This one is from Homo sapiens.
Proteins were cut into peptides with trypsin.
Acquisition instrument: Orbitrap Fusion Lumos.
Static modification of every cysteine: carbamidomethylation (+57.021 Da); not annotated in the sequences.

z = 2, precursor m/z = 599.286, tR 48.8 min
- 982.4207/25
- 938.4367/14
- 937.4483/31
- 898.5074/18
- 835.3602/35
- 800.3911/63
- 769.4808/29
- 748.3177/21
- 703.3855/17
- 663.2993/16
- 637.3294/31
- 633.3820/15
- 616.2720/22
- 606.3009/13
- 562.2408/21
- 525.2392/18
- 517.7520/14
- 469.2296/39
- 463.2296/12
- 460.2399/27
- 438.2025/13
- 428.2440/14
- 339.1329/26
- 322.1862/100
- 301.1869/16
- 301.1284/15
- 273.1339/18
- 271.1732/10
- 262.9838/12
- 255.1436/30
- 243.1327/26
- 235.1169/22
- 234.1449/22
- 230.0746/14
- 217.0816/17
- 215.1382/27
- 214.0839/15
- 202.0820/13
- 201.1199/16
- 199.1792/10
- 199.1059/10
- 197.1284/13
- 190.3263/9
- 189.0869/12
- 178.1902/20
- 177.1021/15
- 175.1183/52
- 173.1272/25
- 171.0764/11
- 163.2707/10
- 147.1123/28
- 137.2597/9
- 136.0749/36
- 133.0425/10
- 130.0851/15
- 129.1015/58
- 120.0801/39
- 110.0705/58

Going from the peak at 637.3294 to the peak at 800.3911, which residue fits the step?
The gap is 163.0617, which matches tyrosine (Y), residue mass 163.0633.

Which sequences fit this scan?
YPHYLSDFR - high, 99%

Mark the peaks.
imm. H	110.0705
imm. F	120.0801
imm. Y	136.0749
y1	175.1183
y2	322.1862
y7++	469.2296
y8++	517.7520
y5	637.3294
y6	800.3911
y7	937.4483

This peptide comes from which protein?
Anion exchange protein 2 (SLC4A2, P04920), residues 693 to 701.